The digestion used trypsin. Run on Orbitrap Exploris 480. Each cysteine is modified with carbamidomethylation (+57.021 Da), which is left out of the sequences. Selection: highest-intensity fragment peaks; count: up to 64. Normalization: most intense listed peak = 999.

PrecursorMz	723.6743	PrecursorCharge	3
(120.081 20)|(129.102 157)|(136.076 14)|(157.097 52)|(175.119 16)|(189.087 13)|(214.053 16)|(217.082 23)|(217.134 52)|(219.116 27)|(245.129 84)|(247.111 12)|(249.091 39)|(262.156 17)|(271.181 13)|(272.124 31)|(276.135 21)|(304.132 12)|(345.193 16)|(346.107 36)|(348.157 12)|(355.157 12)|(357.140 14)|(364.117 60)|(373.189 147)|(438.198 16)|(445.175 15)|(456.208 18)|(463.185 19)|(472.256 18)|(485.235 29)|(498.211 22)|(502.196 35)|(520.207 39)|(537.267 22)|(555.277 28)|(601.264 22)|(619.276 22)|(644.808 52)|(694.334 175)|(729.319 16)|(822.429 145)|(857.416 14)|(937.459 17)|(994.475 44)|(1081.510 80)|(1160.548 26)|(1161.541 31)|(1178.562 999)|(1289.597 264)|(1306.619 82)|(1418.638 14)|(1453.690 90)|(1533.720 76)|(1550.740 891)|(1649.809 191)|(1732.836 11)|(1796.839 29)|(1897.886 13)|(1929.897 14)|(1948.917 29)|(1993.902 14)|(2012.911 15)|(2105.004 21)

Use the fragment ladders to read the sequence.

Neutral mass 2168.001 Da (precursor m/z 723.6743, 3+).

The y ladder begins at 19.018 (water plus a proton) and is read from the C-terminus:
y1 175.119: +156.101 = R
y3 498.211: +323.092 = a gap consistent with C(+57.02) + Y
y5 694.334: +196.123 = a gap consistent with P + V
y6 822.429: +128.095 = K
y7 937.459: +115.030 = D
y8 994.475: +57.016 = G
y9 1081.510: +87.035 = S
y10 1178.562: +97.052 = P
y11 1306.619: +128.057 = Q
y12 1453.690: +147.071 = F
y13 1550.740: +97.050 = P
y14 1649.809: +99.069 = V
y15 1796.839: +147.030 = M(+15.99)
y16 1897.886: +101.047 = T
y17 2012.911: +115.025 = D
From the final y ion to the full peptide (MH+): 156.10 = a gap consistent with R, or G + V

b ions: N-terminus first, starting mass one proton (1.007):
b 157.097: +156.090 = a gap consistent with R, or G + V
b 272.124: +115.027 = D
b 520.207: +248.083 = a gap consistent with M(+15.99) + T
b 619.276: +99.069 = V

Combined: <gap 156.090>DTM[Oxidation]VPFQPSGDK<gap 196.123><gap 323.092>R. These steps give only the mass of each gap.

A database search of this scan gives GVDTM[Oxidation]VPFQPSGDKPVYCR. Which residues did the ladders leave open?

The gap of 156.090 is GV, calculated 156.090.
The gap of 196.123 is PV, calculated 196.121.
The gap of 323.092 is YC[Carbamidomethyl], calculated 323.094.
The peptide's calculated mass is 2168.003 Da.

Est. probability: 99%
Interpreted peaks: y1 = 175.119, y3 = 498.211, y5 = 694.334, y6 = 822.429, y7 = 937.459, y8 = 994.475, y9 = 1081.510, y10 = 1178.562, y11 = 1306.619, y12 = 1453.690, y13 = 1550.740, y14 = 1649.809, y15 = 1796.839, y16 = 1897.886, y17 = 2012.911, b2 = 157.097, b3 = 272.124, b5 = 520.207, b6 = 619.276, y10-H2O = 1160.548, y10-NH3 = 1161.541, y11-NH3 = 1289.597, y11-H2O^2+ = 644.808, y13-NH3 = 1533.720, y15-CH4SO = 1732.836, y17-CH4SO = 1948.917, b4-H2O = 355.157, b5-CH4SO = 456.208, b5-H2O = 502.196, b6-CH4SO = 555.277, b6-H2O = 601.264, a2 = 129.102, DT-CO internal = 189.087, DT internal = 217.082, PF-CO internal = 217.134, M[Oxidation]V-CO internal = 219.116, PF internal = 245.129, M[Oxidation]V internal = 247.111, TM[Oxidation] internal = 249.091, FQ internal = 276.135, DTM[Oxidation]-H2O internal = 346.107, TM[Oxidation]V internal = 348.157, PSGD internal = 357.140, DTM[Oxidation] internal = 364.117, PFQ internal = 373.189, VDTM[Oxidation] internal = 463.185, VPFQ internal = 472.256, PSGDK internal = 485.235, immonium F = 120.081, immonium Y = 136.076